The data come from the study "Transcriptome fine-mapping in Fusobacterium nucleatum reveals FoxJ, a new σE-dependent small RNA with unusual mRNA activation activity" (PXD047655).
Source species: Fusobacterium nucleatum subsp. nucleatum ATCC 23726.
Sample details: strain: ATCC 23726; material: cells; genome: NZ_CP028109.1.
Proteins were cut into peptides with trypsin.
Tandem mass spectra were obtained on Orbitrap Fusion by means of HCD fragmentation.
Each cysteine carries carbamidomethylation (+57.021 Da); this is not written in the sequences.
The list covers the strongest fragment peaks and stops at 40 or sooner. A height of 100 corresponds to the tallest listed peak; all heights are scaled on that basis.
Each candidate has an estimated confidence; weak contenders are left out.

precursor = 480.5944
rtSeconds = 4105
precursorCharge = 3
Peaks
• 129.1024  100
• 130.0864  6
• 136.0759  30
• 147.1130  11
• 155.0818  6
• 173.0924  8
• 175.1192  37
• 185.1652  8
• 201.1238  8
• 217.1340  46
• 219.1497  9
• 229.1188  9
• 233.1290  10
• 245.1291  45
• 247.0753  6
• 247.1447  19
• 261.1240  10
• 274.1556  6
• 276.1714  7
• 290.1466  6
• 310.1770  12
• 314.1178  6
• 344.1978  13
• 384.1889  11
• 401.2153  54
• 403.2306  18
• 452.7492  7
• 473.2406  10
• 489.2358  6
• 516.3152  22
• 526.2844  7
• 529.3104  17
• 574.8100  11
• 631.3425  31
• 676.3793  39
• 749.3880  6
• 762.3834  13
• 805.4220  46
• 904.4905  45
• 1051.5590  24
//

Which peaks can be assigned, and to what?
401.22 y3 | 217.13 PF-CO internal | 805.42 y6 | 245.13 PF internal | 904.49 y7 | 676.38 y5 | 175.12 y1 | 136.08 immonium Y | 1051.56 y8 | 247.14 FV internal | 529.31 y4 | 344.20 PFV internal | 384.19 y3-NH3 | 574.81 y9^2 | 473.24 PFVE internal | 233.13 YP-CO internal | 261.12 YP internal | 219.15 FV-CO internal | 229.12 VE internal | 201.12 VE-CO internal | 452.75 y7^2 | 526.28 y8^2 | 276.17 FK internal | 274.16 b2-H2O

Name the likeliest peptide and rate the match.
KYPFVEFKPER (near certain)

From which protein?
ABC transporter, ATP-binding protein (HMPREF0397_0640, D5RBQ5), residues 304 to 314.

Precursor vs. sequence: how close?
With a calculated m/z of 480.5942, the error comes to +0.3 ppm.

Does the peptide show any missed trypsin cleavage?
Total missed: 1 (after K1).